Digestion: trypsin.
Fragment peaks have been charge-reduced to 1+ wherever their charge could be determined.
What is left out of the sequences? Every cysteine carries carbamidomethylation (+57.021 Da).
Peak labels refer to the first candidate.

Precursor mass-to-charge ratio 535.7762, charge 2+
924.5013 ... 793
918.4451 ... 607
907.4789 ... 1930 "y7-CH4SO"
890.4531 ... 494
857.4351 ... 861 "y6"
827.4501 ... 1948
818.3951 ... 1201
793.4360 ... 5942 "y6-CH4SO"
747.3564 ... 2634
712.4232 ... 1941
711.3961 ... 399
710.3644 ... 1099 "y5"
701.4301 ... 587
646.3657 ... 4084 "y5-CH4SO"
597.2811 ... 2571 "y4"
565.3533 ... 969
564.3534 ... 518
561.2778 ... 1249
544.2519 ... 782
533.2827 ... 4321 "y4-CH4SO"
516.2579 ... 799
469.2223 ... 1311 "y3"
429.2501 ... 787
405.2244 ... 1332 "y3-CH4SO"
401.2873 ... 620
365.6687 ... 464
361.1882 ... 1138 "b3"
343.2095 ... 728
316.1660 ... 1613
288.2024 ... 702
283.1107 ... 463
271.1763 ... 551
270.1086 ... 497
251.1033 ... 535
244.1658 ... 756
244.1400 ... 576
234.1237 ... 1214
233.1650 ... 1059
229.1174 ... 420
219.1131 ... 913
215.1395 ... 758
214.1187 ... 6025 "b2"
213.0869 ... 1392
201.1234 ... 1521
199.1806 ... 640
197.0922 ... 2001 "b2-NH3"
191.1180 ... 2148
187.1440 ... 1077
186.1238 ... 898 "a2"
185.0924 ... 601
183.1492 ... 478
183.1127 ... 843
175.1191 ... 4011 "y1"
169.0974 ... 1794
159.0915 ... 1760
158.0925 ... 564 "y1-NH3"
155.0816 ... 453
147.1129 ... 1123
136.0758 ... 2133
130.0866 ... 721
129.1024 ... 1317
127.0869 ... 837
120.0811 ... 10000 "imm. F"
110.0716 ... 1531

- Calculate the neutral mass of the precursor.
  Multiplying (m/z − 1.00728) by 2 gives a neutral mass of 1069.538 Da.

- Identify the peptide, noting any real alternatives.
    VNFLQFM(ox)R: 0.99

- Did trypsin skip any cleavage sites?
  No site was missed.

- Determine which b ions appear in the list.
  b2 and b3.

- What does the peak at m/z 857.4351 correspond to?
  m/z 857.4351, ion y6, the last 6 residues (FLQFMR), charge 1+.

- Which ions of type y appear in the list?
  y1, y3, y4, y5 and y6.